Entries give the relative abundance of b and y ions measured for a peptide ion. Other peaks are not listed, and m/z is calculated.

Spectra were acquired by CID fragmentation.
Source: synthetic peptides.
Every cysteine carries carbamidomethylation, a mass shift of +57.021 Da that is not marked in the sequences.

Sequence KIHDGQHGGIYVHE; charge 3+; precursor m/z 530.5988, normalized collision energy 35
674.805 | 100 y12 2+
653.339 | 91 b12 2+
731.347 | 67 y13 2+
721.868 | 64 b13 2+
548.762 | 61 y10 2+
774.378 | 54 y7
494.272 | 39 b4
285.119 | 35 y2
456.222 | 35 y8 2+
408.709 | 32 b7 2+
606.276 | 25 y11 2+
603.804 | 23 b11 2+
717.357 | 20 y6
437.220 | 19 b8 2+
522.273 | 17 b10 2+
679.352 | 15 b6
465.731 | 14 b9 2+
547.251 | 13 y4
379.245 | 7 b3
384.188 | 6 y3
242.186 | 6 b2
911.437 | 6 y8
660.335 | 6 y5
1096.517 | 4 y10
551.294 | 3 b5
330.671 | 3 y5 2+
816.411 | 2 b7
1211.544 | 2 y11
340.180 | 1 b6 2+
276.150 | 1 b5 2+
387.693 | 1 y7 2+
274.129 | 1 y4 2+
359.182 | 1 y6 2+
1043.538 | 1 b10
930.454 | 1 b9
1305.670 | 1 b12
873.433 | 1 b8
1206.601 | 1 b11
1039.496 | 1 y9
190.126 | 1 b3 2+
148.060 | 1 y1
192.598 | 1 y3 2+

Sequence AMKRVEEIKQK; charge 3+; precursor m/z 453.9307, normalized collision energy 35
579.354 | 100 y9 2+
543.310 | 52 b9 2+
607.340 | 36 b10 2+
437.256 | 23 y7 2+
515.306 | 19 y8 2+
644.874 | 19 y10 2+
516.350 | 19 y4
422.721 | 15 b7 2+
358.200 | 9 b6 2+
479.263 | 9 b8 2+
403.266 | 8 y3
487.281 | 6 b4
957.519 | 5 b8
147.113 | 5 y1
387.721 | 5 y6 2+
203.085 | 4 b2
844.435 | 4 b7
275.171 | 4 y2
645.393 | 4 y5
244.144 | 2 b4 2+
774.436 | 1 y6
331.180 | 1 b3
715.392 | 1 b6
1085.614 | 1 b9
166.094 | 1 b3 2+
202.137 | 1 y3 2+

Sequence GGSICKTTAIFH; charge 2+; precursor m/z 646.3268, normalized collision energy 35
1136.577 | 100 b11
989.508 | 70 b10
303.145 | 58 y2
977.487 | 39 y8
689.362 | 34 y6
817.457 | 27 y7
489.247 | 21 y8 2+
876.424 | 20 b9
589.305 | 19 y10 2+
545.789 | 18 y9 2+
588.314 | 14 y5
416.229 | 14 y3
487.266 | 13 y4
704.340 | 11 b7
805.387 | 10 b8
617.816 | 9 y11 2+
603.292 | 9 b6
475.197 | 5 b5
315.166 | 3 b4
568.792 | 3 b11 2+
409.232 | 2 y7 2+
1090.571 | 2 y9
202.082 | 1 b3
438.716 | 1 b9 2+
403.197 | 1 b8 2+
345.184 | 1 y6 2+
495.258 | 1 b10 2+
1177.603 | 1 y10

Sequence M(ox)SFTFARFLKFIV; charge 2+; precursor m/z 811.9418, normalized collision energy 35
696.860 | 100 b11 2+
753.402 | 75 b12 2+
1117.550 | 46 b9
1245.645 | 15 b10
623.326 | 10 b10 2+
766.486 | 10 y6
506.334 | 6 y4
1004.466 | 6 b8
993.624 | 5 y8
857.397 | 4 b7
382.143 | 4 b3
1241.740 | 4 y10
922.587 | 3 y7
619.418 | 3 y5
1140.693 | 3 y9
502.737 | 3 b8 2+
738.424 | 3 y12 2+
701.296 | 2 b6
630.259 | 2 b5
483.191 | 2 b4
559.279 | 2 b9 2+
378.239 | 2 y3
1392.713 | 1 b11
621.374 | 1 y10 2+
235.075 | 1 b2
497.316 | 1 y8 2+
1388.809 | 1 y11
429.202 | 1 b7 2+
231.170 | 1 y2
1505.797 | 1 b12
1475.841 | 1 y12